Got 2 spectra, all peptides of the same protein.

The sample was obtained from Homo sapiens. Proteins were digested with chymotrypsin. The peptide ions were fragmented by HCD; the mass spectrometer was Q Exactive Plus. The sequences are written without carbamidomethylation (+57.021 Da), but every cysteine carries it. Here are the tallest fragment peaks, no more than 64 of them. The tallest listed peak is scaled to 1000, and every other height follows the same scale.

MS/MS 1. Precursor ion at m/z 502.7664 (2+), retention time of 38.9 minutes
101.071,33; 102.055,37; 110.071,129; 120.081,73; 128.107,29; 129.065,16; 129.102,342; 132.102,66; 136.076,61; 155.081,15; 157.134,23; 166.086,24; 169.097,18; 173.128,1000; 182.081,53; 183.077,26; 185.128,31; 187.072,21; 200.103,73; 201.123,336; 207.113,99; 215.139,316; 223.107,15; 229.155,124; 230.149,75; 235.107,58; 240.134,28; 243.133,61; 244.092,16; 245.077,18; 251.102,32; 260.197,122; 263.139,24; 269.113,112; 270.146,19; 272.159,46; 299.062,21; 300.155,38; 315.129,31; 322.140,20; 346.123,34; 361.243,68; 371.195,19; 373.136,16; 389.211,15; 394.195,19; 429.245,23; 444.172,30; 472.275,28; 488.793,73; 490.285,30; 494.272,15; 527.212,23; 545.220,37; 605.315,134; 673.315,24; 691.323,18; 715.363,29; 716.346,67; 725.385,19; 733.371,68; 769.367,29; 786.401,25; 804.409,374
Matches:
1. SLAQDETKL: 99%
Peak assignments: 101.071 [imm. Q], 102.055 [imm. E], 132.102 [y1], 157.134 [LA-28 internal], 173.128 [a2], 185.128 [LA internal], 200.103 [AQ internal], 201.123 [b2], 230.149 [TK internal], 244.092 [QD internal], 245.077 [DE internal], 260.197 [y2], 272.159 [b3], 315.129 [AQD internal], 346.123 [DET internal], 361.243 [y3], 373.136 [QDE internal], 394.195 [y7-17^2+], 444.172 [AQDE internal], 472.275 [y4-18], 490.285 [y4], 605.315 [y5], 715.363 [y6-18], 716.346 [y6-17], 733.371 [y6], 786.401 [y7-18], 804.409 [y7]

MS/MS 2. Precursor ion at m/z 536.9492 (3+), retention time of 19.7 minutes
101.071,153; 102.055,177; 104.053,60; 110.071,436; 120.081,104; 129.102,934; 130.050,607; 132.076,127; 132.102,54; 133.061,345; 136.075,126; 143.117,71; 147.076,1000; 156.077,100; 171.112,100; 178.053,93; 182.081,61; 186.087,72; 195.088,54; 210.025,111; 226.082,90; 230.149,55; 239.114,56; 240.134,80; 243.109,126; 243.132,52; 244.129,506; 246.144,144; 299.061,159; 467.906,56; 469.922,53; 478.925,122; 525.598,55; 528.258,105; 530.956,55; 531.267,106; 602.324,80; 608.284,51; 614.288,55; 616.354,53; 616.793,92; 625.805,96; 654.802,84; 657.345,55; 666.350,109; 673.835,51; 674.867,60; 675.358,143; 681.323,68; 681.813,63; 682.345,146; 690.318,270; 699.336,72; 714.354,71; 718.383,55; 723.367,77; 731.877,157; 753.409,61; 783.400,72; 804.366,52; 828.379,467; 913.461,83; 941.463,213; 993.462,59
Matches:
1. NQQKDIEHKELVQ: 99%
Peak assignments: 101.071 [imm. Q], 102.055 [imm. E], 110.071 [imm. H], 130.050 [y1-17], 147.076 [y1], 226.082 [b2-17], 243.109 [b2], 246.144 [y2], 530.956 [precursor-18^3+], 531.267 [precursor-17^3+], 614.288 [b5], 616.354 [y5], 616.793 [b10-18^2+], 625.805 [b10^2+], 673.835 [b11-17^2+], 674.867 [y11-18^2+], 675.358 [y11-17^2+], 682.345 [b11^2+], 723.367 [b12-17^2+], 731.877 [b12^2+], 753.409 [y6], 993.462 [b8]

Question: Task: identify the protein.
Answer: Golgin subfamily A member 4 (GOLGA4, Q13439).